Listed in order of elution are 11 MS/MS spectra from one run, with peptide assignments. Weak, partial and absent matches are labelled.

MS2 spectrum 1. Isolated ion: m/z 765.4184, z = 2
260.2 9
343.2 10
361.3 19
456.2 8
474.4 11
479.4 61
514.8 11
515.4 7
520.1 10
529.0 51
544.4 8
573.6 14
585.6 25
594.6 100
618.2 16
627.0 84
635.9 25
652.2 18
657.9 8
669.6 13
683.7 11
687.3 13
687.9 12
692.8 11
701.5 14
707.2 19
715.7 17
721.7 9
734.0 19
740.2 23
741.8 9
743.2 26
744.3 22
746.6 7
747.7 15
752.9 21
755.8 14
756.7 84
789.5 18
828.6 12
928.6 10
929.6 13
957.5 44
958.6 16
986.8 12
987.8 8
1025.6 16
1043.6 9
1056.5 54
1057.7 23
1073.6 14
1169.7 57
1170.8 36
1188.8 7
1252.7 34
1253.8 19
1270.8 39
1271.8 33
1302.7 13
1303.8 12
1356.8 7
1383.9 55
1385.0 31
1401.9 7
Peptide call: (+57.02)-VADNSGAREVLTIK
How sure: likely
Other candidates: none in contention
Peak identities:
| m/z | ion |
|---|---|
| 260.2 | y2 |
| 361.3 | y3 |
| 474.4 | y4 |
| 573.6 | y5 |
| 929.6 | y8 |
| 986.8 | y9 |
| 1073.6 | y10 |
| 594.6 | y11^2 |
| 1302.7 | y12 |
| 652.2 | y12^2 |
| 343.2 | b3 |
| 544.4 | b5 |
| 828.6 | b8 |
| 957.5 | b9 |
| 479.4 | b9^2 |
| 1056.5 | b10 |
| 529.0 | b10^2 |
| 1169.7 | b11 |
| 1270.8 | b12 |
| 635.9 | b12^2 |
| 1383.9 | b13 |
| 1356.8 | y13-NH3 |
| 1252.7 | b12-H2O |
| 585.6 | b11^2 or y11-H2O^2 |
| 756.7 | precursor-H2O^2 |
| 958.6 | b9 iso1 |
| 987.8 | y9 iso1 |
| 1057.7 | b10 iso1 |
| 1170.8 | b11 iso1 |
| 1253.8 | b12-H2O iso1 |
| 1271.8 | b12 iso1 |
| 1303.8 | y12 iso1 |
| 1385.0 | b13 iso1 |

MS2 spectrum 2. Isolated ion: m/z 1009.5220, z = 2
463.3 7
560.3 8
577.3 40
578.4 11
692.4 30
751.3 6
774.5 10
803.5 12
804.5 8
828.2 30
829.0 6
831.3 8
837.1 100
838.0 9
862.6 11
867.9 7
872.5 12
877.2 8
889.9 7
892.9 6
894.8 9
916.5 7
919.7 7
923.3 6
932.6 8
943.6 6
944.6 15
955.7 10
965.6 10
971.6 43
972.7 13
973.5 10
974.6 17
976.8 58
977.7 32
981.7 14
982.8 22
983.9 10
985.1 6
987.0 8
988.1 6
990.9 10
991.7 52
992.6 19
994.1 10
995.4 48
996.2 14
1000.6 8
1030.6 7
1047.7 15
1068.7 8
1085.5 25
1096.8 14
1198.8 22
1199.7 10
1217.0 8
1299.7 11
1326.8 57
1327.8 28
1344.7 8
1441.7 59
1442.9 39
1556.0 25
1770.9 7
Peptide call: MVDGIRSLVNLQN(+0.98)NSQTK
How sure: probable
Other candidates: none in contention
Peak identities:
| m/z | ion |
|---|---|
| 463.3 | y4 |
| 577.3 | y5 |
| 692.4 | y6 |
| 1047.7 | y9 |
| 837.1 | y15^2 |
| 894.8 | y16^2 |
| 872.5 | b8 |
| 971.6 | b9 |
| 1085.5 | b10 |
| 1198.8 | b11 |
| 1326.8 | b12 |
| 1441.7 | b13 |
| 1556.0 | b14 |
| 560.3 | y5-NH3 |
| 803.5 | y7-NH3 |
| 916.5 | y8-NH3 |
| 1030.6 | y9-NH3 |
| 828.2 | y15-H2O^2 |
| 1068.7 | b10-NH3 |
| 943.6 | a9 |
| 1000.6 | precursor-H2O^2 |
| 578.4 | y5 iso1 |
| 804.5 | y7-NH3 iso1 |
| 972.7 | b9 iso1 |
| 1199.7 | b11 iso1 |
| 1327.8 | b12 iso1 |
| 1442.9 | b13 iso1 |

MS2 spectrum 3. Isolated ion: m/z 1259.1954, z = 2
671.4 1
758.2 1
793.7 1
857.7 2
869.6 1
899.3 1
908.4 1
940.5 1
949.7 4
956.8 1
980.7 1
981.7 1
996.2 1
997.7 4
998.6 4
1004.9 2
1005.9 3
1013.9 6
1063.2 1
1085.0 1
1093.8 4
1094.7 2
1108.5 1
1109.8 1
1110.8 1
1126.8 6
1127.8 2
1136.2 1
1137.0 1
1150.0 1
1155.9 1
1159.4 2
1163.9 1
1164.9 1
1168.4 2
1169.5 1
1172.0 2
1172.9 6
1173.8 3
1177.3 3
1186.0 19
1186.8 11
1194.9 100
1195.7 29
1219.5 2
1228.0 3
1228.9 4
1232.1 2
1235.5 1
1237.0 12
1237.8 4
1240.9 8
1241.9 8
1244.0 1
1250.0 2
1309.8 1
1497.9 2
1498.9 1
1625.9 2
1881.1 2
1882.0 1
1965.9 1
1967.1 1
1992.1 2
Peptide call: YTLLPNTAGASTAEEAVRIARLAK isolated at M+1
How sure: confident
Other candidates: none in contention
Peak identities:
| m/z | ion |
|---|---|
| 997.7 | y9 |
| 1013.9 | y20^2 |
| 1177.3 | y23^2 |
| 1093.8 | b21^2 |
| 1186.0 | b23^2 |
| 1497.9 | y14-NH3 |
| 1168.4 | y23-H2O^2 |
| 1498.9 | y14-NH3 iso1 |

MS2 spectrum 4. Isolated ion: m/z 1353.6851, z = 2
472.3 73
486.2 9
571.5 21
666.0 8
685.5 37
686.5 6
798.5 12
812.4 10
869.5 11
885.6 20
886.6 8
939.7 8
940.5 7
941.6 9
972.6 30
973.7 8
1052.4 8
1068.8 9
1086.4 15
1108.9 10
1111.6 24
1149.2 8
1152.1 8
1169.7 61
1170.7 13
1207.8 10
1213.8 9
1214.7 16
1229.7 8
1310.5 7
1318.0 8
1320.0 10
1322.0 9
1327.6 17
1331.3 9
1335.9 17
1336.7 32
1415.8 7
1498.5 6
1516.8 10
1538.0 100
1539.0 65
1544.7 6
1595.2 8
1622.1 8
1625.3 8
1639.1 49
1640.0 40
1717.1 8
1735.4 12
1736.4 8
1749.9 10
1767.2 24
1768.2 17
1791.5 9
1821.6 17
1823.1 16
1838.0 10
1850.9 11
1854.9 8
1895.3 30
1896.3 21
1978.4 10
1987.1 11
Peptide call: (+57.02)-VTVEYYGAQTPLNQLSSINVPEAR
How sure: likely
Other candidates: VTVE(+57.02)YYGAQTPLNQLSSINVPEAR [unlikely]
Peak identities (top candidate):
| m/z | ion |
|---|---|
| 472.3 | y4 |
| 571.5 | y5 |
| 685.5 | y6 |
| 798.5 | y7 |
| 885.6 | y8 |
| 972.6 | y9 |
| 1213.8 | y11 |
| 1327.6 | y12 |
| 1538.0 | y14 |
| 1639.1 | y15 |
| 1767.2 | y16 |
| 1838.0 | y17 |
| 1895.3 | y18 |
| 486.2 | b4 |
| 812.4 | b6 |
| 869.5 | b7 |
| 1169.7 | b10 |
| 1068.8 | b9 or y10-NH3 |
| 686.5 | y6 iso1 |
| 886.6 | y8 iso1 |
| 973.7 | y9 iso1 |
| 1170.7 | b10 iso1 |
| 1539.0 | y14 iso1 |
| 1640.0 | y15 iso1 |
| 1768.2 | y16 iso1 |
| 1896.3 | y18 iso1 |

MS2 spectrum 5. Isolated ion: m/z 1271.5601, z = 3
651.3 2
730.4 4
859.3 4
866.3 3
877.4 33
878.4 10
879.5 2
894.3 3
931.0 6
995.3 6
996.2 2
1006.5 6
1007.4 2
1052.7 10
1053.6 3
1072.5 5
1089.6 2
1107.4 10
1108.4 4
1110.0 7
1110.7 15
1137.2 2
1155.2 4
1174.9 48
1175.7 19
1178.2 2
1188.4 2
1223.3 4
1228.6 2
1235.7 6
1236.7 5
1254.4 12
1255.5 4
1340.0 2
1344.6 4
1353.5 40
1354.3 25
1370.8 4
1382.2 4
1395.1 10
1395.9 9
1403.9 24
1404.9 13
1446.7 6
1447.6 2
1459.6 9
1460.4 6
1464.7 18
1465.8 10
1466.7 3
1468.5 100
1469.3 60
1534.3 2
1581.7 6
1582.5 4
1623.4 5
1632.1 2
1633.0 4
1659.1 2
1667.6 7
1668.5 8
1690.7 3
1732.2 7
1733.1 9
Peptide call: SETDARELGIYPR(+0.98)ELEEDDEPLFTEPETAESDE
How sure: likely
Other candidates: none in contention
Peak identities:
| m/z | ion |
|---|---|
| 651.3 | y6 |
| 877.4 | y8 |
| 1006.5 | y9 |
| 1107.4 | y10 |
| 1254.4 | y11 |
| 1464.7 | y13 |
| 1072.5 | b10 |
| 1235.7 | b11 |
| 1110.7 | b19^2 |
| 1174.9 | b20^2 |
| 1353.5 | b23^2 |
| 1403.9 | b24^2 |
| 1468.5 | b25^2 |
| 859.3 | y8-H2O |
| 1446.7 | y13-H2O |
| 1395.1 | b24-H2O^2 |
| 1459.6 | b25-H2O^2 |
| 1623.4 | b28-H2O^2 |
| 878.4 | y8 iso1 |
| 1007.4 | y9 iso1 |
| 1108.4 | y10 iso1 |
| 1236.7 | b11 iso1 |
| 1255.5 | y11 iso1 |
| 1447.6 | y13-H2O iso1 |
| 1465.8 | y13 iso1 |

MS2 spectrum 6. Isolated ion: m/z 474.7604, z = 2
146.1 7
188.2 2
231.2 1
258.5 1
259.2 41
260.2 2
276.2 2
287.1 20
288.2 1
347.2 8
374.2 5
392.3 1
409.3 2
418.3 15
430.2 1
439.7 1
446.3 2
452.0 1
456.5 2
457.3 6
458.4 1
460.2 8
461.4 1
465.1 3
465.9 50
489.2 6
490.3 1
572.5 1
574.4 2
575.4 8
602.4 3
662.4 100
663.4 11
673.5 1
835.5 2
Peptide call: no peptide assigned

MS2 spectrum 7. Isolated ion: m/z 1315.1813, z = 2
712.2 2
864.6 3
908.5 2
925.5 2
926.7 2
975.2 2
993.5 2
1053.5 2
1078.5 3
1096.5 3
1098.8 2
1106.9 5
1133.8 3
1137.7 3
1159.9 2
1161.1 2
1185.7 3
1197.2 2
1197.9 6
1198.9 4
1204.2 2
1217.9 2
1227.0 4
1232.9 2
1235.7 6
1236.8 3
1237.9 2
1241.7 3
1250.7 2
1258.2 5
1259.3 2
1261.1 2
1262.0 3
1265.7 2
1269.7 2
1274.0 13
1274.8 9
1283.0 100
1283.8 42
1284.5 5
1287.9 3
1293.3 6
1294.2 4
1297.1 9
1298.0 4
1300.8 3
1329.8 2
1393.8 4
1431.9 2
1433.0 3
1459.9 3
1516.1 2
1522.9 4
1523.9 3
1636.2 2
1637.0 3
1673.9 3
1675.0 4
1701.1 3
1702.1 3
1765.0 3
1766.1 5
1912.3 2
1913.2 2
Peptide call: VFVNM(+15.99)FGRETPVELEFTQIDKL isolated at M+1
How sure: probable
Other candidates: none in contention
Peak identities:
| m/z | ion |
|---|---|
| 864.6 | y7 |
| 993.5 | y8 |
| 1106.9 | y9 |
| 1235.7 | y10 |
| 1431.9 | y12 |
| 1096.5 | b9 |
| 1197.9 | b10 |
| 1393.8 | b12 |
| 1522.9 | b13 |
| 1765.0 | b15 |
| 1078.5 | b9-H2O |
| 1198.9 | b10 iso1 |
| 1236.8 | y10 iso1 |
| 1523.9 | b13 iso1 |
| 1766.1 | b15 iso1 |

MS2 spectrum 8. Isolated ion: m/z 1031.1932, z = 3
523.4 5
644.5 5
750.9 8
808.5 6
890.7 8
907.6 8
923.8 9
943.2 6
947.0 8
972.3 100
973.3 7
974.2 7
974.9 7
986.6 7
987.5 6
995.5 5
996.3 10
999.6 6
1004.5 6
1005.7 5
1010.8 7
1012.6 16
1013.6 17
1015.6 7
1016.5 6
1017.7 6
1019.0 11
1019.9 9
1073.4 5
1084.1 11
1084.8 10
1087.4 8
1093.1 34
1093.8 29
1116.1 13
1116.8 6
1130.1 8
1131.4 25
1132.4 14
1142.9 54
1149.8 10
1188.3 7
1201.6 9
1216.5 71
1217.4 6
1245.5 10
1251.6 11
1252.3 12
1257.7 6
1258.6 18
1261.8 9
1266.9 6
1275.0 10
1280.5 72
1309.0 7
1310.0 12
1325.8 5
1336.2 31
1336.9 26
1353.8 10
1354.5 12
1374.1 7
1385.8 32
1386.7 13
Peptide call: GITNFGAFVELPGGSTGLVHISEVADNYVK
How sure: probable
Other candidates: none in contention
Peak identities:
| m/z | ion |
|---|---|
| 523.4 | y4 |
| 923.8 | y18^2 |
| 972.3 | y19^2 |
| 1093.1 | y21^2 |
| 1216.5 | y23^2 |
| 1251.6 | y24^2 |
| 1280.5 | y25^2 |
| 1353.8 | y26^2 |
| 907.6 | b9 |
| 1149.8 | b11 |
| 1257.7 | y11-NH3 |
| 1084.1 | y21-H2O^2 |
| 1142.9 | y22^2 or b23^2 |

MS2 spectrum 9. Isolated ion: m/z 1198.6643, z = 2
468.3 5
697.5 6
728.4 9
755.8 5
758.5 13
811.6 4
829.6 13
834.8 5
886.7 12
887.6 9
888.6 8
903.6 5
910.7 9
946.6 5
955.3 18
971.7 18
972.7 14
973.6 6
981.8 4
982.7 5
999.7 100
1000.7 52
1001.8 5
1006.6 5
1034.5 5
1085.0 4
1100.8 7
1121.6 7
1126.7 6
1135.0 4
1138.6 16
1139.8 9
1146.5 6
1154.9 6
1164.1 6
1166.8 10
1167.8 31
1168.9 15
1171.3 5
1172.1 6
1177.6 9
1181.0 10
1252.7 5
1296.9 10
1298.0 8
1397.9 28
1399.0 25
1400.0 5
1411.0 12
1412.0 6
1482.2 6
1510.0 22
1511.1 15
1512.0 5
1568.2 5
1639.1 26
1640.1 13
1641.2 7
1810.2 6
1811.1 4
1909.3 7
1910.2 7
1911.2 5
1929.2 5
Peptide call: (+26.02)-RGVEFLTGLPVTNVEGNVIDLK
How sure: likely
Other candidates: none in contention
Peak identities:
| m/z | ion |
|---|---|
| 758.5 | y7 |
| 1100.8 | y10 |
| 1397.9 | y13 |
| 1568.2 | y15 |
| 1929.2 | y18 |
| 468.3 | b4 |
| 728.4 | b6 |
| 829.6 | b7 |
| 886.7 | b8 |
| 999.7 | b9 |
| 1296.9 | b12 |
| 1411.0 | b13 |
| 1510.0 | b14 |
| 1639.1 | b15 |
| 1810.2 | b17 |
| 1909.3 | b18 |
| 955.3 | b18^2 |
| 811.6 | b7-H2O |
| 981.8 | b9-H2O |
| 982.7 | b9-NH3 |
| 971.7 | a9 |
| 1167.8 | a11 |
| 1000.7 | b9 iso1 |
| 1298.0 | b12 iso1 |
| 1399.0 | y13 iso1 |
| 1412.0 | b13 iso1 |
| 1640.1 | b15 iso1 |
| 1811.1 | b17 iso1 |
| 1910.2 | b18 iso1 |

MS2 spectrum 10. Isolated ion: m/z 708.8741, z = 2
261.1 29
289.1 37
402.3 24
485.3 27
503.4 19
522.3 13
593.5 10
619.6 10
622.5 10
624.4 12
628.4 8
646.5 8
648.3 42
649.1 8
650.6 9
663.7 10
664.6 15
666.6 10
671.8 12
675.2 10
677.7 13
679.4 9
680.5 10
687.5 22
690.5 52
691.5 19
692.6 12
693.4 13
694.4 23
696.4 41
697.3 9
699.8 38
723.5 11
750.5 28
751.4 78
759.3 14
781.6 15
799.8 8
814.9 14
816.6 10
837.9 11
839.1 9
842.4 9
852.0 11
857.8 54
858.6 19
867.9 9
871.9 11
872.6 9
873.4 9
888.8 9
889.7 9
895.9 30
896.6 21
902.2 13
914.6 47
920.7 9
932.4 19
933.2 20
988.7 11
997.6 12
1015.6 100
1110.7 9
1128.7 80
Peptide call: (+26.02)-VYITYGTADFLK
How sure: likely
Other candidates: none in contention
Peak identities:
| m/z | ion |
|---|---|
| 522.3 | y4 |
| 593.5 | y5 |
| 694.4 | y6 |
| 751.4 | y7 |
| 914.6 | y8 |
| 1015.6 | y9 |
| 1128.7 | y10 |
| 646.5 | y11^2 |
| 289.1 | b2 |
| 402.3 | b3 |
| 503.4 | b4 |
| 723.5 | b6 |
| 485.3 | b4-H2O |
| 261.1 | a2 |
| 699.8 | precursor-H2O^2 |

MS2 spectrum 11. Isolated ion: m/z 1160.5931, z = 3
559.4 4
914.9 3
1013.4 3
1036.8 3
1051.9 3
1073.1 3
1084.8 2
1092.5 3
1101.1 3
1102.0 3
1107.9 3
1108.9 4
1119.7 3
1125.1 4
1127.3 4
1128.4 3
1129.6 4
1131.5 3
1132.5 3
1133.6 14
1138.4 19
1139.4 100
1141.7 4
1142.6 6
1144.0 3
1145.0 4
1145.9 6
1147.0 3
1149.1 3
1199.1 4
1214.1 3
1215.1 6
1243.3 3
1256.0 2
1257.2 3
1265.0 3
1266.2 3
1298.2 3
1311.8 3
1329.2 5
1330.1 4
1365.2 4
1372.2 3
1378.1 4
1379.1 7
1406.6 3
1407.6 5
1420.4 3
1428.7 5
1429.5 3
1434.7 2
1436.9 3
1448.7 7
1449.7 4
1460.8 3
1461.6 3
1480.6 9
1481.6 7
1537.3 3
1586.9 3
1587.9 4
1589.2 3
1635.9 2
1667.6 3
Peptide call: VRGMDIVIVTTAN(+0.98)TDEEARELLTQVGM(+15.99)PFQK isolated at M+1
How sure: possible
Other candidates: VRGMDIVIVTTANTDEEARELLTQVGM(+15.99)PFQK isolated at M+2 [unlikely]; VRGMDIVIVTTANTDEEARELLTQ(+0.98)VGM(+15.99)PFQK isolated at M+1 [unlikely]; VRGMDIVIVTTANTDEEARELLTQVGM(+15.99)PFQ(+0.98)K isolated at M+1 [unlikely]
Peak identities (top candidate):
| m/z | ion |
|---|---|
| 1406.6 | y12 |
| 1298.2 | y23^2 |
| 1460.8 | y26^2 |
| 559.4 | b5 |
| 1084.8 | b10 |
| 1587.9 | b15 |
| 1329.2 | b24^2 |
| 1480.6 | b27^2 |
| 1138.4 | y20-H2O^2 |
| 1139.4 | y20-NH3^2 |

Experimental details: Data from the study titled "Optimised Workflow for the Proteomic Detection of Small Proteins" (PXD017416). The sample derives from Bacillus subtilis subsp. subtilis str. 168. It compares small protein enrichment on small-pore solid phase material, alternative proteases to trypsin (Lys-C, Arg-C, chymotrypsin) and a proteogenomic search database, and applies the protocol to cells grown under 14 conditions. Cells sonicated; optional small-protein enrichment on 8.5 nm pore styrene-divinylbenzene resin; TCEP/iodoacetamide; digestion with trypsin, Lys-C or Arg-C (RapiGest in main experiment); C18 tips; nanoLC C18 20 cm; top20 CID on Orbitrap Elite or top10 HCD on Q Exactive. Experimental condition: strain: 168 trp+; material: cells (intracellular proteins); extract: Lys-C digest; method: LTQ Orbitrap Elite, CID. For digestion, trypsin was used. Fragmentation | CID. Fragment tolerance: 0.5 m/z.